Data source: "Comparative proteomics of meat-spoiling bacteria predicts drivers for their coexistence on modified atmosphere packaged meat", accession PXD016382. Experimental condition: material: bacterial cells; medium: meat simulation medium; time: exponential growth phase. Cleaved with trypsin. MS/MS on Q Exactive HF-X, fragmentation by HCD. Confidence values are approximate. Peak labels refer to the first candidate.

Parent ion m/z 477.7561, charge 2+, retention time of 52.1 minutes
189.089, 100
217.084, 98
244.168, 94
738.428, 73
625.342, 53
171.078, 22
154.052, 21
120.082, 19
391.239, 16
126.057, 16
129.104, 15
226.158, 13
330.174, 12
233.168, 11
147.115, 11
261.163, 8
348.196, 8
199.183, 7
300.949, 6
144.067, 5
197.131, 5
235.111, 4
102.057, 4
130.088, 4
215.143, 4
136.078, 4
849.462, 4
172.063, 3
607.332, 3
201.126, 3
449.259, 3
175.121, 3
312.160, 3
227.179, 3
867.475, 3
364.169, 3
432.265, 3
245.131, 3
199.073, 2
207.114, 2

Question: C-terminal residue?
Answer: Lysine, symbol K.

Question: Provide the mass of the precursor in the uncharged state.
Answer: 953.498 Da, from (m/z − 1.00728) × 2.

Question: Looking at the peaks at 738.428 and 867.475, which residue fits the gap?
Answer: A residue mass of 129.043, that of glutamate (E), matches the observed gap of 129.047.

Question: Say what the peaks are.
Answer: 189.089 = a2, 217.084 = b2, 244.168 = y2, 738.428 = y6, 625.342 = y5, 120.082 = immonium F, 391.239 = y3, 129.104 = y1-H2O, 226.158 = y2-H2O, 233.168 = int LF-CO, 147.115 = y1, 261.163 = int LF, 348.196 = int LFS, 235.111 = int FS, 102.057 = immonium E, 130.088 = y1-NH3, 849.462 = y7-H2O, 607.332 = y5-H2O, 312.160 = b3-H2O, 867.475 = y7, 245.131 = int FP, 199.073 = b2-H2O, 207.114 = int FS-CO

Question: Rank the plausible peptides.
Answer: SELFSFPK
How sure: 0.99

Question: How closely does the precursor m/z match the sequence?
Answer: Compared with the calculated m/z (477.7502), the error amounts to +12.4 ppm.